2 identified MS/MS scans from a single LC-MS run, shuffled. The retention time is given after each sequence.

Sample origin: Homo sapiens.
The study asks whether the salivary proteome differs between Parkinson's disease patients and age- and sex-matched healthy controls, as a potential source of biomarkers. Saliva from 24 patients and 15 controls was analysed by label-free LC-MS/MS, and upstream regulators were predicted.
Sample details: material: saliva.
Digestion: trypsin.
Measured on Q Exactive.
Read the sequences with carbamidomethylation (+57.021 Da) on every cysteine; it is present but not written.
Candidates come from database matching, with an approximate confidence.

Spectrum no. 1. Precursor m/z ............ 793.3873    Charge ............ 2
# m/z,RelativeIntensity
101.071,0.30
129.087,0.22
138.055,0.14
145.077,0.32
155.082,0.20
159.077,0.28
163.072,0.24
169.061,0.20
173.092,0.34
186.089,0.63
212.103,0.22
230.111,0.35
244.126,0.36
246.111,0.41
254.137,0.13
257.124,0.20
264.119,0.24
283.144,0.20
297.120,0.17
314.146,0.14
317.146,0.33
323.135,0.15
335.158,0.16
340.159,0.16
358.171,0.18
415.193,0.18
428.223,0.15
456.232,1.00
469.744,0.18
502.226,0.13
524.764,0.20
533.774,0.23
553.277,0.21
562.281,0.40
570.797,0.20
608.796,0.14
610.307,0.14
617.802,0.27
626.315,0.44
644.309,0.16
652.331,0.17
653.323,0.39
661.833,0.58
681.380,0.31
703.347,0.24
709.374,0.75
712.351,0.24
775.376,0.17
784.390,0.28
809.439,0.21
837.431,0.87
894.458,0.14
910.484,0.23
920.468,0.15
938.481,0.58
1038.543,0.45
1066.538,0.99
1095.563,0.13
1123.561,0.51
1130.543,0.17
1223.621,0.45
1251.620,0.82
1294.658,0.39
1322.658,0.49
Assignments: 101.071 [immonium Q], 155.082 [int PG], 159.077 [int TG], 163.072 [y2], 169.061 [b2-NH3], 173.092 [int AT], 186.089 [b2], 246.111 [y3-H2O], 257.124 [int GQA], 264.119 [y3], 314.146 [int QGQ], 317.146 [y4-H2O], 335.158 [y4], 340.159 [int QTQ-H2O], 358.171 [int QTQ], 415.193 [int QTQG], 456.232 [b4], 469.744 [b9++], 502.226 [y6-H2O], 524.764 [b10-H2O++], 533.774 [b10++], 562.281 [b11++], 610.307 [b6], 617.802 [b12-NH3++], 626.315 [b12++], 653.323 [b13-NH3++], 661.833 [b13++], 681.380 [a7], 703.347 [b14-H2O++], 709.374 [b7], 712.351 [b14++], 784.390 [prec-H2O++], 809.439 [a8], 837.431 [b8], 910.484 [a9], 920.468 [b9-H2O], 938.481 [b9], 1038.543 [a10], 1066.538 [b10], 1095.563 [a11], 1123.561 [b11], 1130.543 [y12], 1223.621 [a12], 1251.620 [b12], 1294.658 [a13], 1322.658 [b13]
Ranked matches:
1. GQNRPGVQTQGQATGS: 0.99
Eluted at 16.8 min

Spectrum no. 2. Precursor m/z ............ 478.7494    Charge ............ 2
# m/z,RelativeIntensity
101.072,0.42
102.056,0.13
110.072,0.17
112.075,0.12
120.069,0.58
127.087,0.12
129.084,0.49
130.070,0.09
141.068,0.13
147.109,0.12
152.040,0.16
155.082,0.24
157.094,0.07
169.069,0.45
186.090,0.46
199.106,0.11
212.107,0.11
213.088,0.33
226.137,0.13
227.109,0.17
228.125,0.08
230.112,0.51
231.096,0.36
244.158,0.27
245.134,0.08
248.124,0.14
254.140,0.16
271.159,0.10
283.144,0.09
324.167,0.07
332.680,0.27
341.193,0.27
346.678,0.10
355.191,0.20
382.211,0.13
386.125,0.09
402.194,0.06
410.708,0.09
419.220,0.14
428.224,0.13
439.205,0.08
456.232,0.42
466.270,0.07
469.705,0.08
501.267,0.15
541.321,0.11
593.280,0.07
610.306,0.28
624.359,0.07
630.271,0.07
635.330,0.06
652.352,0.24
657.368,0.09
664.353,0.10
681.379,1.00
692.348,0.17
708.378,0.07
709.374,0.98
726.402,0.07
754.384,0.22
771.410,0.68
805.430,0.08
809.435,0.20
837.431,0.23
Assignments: 101.072 [immonium Q], 102.056 [y1-H2O], 127.087 [int PG-CO], 155.082 [int PG], 186.090 [b2], 230.112 [y2-H2O], 231.096 [y2-NH3], 248.124 [y2], 346.678 [b7-NH3++], 355.191 [b7++], 382.211 [int PGVQ], 410.708 [b8-NH3++], 419.220 [b8++], 439.205 [b4-NH3], 456.232 [b4], 501.267 [y5], 593.280 [b6-NH3], 610.306 [b6], 657.368 [y6], 681.379 [a7], 692.348 [b7-NH3], 709.374 [b7], 754.384 [y7-NH3], 771.410 [y7], 809.435 [a8], 837.431 [b8]
Ranked matches:
1. GQNRPGVQT: 0.99
Eluted at 16.8 min